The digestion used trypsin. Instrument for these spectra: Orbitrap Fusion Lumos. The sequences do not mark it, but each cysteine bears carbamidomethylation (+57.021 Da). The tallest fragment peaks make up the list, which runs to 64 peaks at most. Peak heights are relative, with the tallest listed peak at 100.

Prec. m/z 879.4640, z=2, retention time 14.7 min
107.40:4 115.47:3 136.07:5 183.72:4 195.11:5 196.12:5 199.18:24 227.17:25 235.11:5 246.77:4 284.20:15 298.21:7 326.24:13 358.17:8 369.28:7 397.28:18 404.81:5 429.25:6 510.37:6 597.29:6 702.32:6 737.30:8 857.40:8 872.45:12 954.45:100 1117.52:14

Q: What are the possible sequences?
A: LIVALMYPPYSYEAK
Est. probability: 99%
Other contenders: n/a

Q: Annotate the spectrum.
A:
immonium Y: 136.07
int PP: 195.11
a(2): 199.18
b(2): 227.17
int IVA: 284.20
b(3): 326.24
int YPP: 358.17
a(4): 369.28
b(4): 397.28
b(5): 510.37
y(5): 597.29
y(7): 857.40
y(8): 954.45
y(9): 1117.52

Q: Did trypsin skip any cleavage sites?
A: Zero.

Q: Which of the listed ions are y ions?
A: y5, y7, y8 and y9.

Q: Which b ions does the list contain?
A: b2, b3, b4 and b5.

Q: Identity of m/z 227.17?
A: Peak at m/z 227.17, assigned b(2): the first 2 residues (LI), charge 1+.